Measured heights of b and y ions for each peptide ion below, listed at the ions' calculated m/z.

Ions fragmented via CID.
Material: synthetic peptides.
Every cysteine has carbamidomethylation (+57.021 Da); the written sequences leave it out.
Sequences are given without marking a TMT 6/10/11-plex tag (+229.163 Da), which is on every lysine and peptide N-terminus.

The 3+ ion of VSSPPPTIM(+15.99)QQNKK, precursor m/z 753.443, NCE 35
503.303	20	b3
732.934	999	y8++
847.577	20	y3
878.513	40	y11++
965.545	20	y13++

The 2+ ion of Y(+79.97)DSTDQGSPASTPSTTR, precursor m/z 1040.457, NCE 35
377.214	10	y3
464.246	20	y4
473.200	40	b1
561.299	300	y5
588.227	390	b2
662.347	80	y6
675.259	20	b3
749.379	160	y7
776.307	20	b4
820.416	60	y8
891.333	999	b5
917.469	410	y9
1004.501	170	y10
1019.392	140	b6
1061.522	150	y11
1076.413	60	b7
1163.446	70	b8
1189.581	629	y12
1260.498	30	b9
1304.608	60	y13
1331.535	120	b10
1405.655	30	y14
1418.567	20	b11
1492.687	290	y15
1519.615	20	b12
1607.714	40	y16
1905.795	10	b16

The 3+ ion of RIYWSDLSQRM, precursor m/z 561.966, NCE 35
317.671	16	y5++
386.271	16	b1
424.753	16	b4++
434.218	32	y3
468.269	32	b5++
511.740	174	y8++
521.250	285	y4
525.782	999	b6++
582.324	79	b7++
625.840	95	b8++
634.334	333	y5
689.869	95	b9++
749.361	63	y6
836.393	63	y7